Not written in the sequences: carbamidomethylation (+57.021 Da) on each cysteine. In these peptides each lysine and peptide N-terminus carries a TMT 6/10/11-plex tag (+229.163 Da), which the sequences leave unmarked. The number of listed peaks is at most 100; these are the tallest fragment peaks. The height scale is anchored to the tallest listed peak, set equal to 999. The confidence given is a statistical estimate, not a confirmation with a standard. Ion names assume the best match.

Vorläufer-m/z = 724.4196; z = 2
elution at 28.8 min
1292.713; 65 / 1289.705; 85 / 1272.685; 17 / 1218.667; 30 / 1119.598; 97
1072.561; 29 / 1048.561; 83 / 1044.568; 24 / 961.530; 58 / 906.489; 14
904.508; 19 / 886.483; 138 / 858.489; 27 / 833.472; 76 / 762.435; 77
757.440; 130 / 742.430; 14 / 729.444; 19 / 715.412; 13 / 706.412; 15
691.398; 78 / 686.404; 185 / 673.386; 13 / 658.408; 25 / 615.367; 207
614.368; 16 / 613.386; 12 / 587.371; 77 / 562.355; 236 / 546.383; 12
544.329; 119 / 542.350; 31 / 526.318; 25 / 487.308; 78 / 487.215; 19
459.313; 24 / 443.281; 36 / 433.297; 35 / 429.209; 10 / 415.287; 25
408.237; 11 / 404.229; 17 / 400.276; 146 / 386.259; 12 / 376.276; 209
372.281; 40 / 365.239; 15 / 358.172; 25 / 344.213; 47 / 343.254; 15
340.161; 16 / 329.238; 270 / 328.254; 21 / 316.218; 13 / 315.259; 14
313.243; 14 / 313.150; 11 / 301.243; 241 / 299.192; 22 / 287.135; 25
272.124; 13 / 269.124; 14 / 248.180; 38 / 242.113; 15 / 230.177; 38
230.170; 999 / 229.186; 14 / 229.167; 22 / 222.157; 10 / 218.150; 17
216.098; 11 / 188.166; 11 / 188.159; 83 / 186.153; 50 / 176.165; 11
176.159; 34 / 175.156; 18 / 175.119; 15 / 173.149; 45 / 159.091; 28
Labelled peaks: 159.091 = W immonium | 216.098 = int ASG | 230.170 = intact tag | 272.124 = int AAE | 287.135 = int ASGA | 301.243 = a1 | 329.238 = b1 | 372.281 = a2 | 376.276 = y1 | 400.276 = b2 | 408.237 = y5-18^2+ | 459.313 = a3 | 487.308 = b3 | 526.318 = b4-18 | 544.329 = b4 | 562.355 = y2 | 587.371 = a5 | 615.367 = b5 | 658.408 = a6 | 673.386 = y3-18 | 686.404 = b6 | 691.398 = y3 | 715.412 = precursor-18^2+ | 729.444 = a7 | 757.440 = b7 | 762.435 = y4 | 833.472 = y5 | 858.489 = a8 | 886.483 = b8 | 904.508 = y6 | 961.530 = y7 | 1044.568 = a9 | 1048.561 = y8 | 1072.561 = b9 | 1119.598 = y9
Peptide candidates:
* VASGAAAEWK - 0.99
Modified residues: only the fixed ones
Monoisotopic mass: 1446.8237 Da
Precursor error: +0.7 ppm
Explained intensity: 78%
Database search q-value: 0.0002
Protein match: NADH-ubiquinone oxidoreductase 75 kDa subunit, mitochondrial (Ndufs1, Q66HF1)
Residues: 502-511
Protein's organism: Rattus norvegicus
Neutral mass: 1446.825 Da

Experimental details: The sample was taken from Rattus norvegicus. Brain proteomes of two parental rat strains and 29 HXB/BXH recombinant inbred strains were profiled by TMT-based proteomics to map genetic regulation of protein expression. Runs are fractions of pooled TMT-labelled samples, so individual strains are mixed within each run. The sample: material: whole brain. Proteolytic enzyme: trypsin. The measurements used Orbitrap Fusion as the mass spectrometer and HCD for fragmentation.